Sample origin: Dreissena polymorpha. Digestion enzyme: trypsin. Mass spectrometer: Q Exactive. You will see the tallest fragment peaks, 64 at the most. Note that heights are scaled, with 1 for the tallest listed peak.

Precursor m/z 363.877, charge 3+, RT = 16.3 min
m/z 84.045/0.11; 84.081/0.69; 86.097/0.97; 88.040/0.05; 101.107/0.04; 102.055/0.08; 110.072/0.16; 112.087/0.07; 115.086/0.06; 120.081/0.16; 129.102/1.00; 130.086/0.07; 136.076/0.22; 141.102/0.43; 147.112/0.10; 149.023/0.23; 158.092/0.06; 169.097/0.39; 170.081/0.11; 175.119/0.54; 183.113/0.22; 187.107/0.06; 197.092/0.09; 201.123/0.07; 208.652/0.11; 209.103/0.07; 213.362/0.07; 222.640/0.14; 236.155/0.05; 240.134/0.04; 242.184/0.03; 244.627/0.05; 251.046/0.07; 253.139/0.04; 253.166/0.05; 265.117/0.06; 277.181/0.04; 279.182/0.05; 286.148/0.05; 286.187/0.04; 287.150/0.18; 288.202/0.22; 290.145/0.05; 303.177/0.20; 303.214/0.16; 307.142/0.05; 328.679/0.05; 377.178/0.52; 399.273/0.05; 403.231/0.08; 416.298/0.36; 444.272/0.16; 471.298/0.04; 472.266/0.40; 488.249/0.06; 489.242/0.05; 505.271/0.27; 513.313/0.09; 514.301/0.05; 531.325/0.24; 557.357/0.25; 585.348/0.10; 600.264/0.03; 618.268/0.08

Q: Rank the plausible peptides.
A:
* FRPAIKSDR (0.99)

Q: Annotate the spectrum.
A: y1 at 175.119; y2 at 290.145; y3 at 377.178; y4 at 505.271; y4^2+ at 253.139; b4 at 472.266; b5 at 585.348; y1-NH3 at 158.092; y4-NH3 at 488.249; y4-NH3^2+ at 244.627; b2-NH3 at 287.150; a4 at 444.272; a5 at 557.357; K-NH3 immonium at 84.081; L/I immonium at 86.097; D immonium at 88.040; K immonium at 101.107; R-NH3 immonium at 112.087; F immonium at 120.081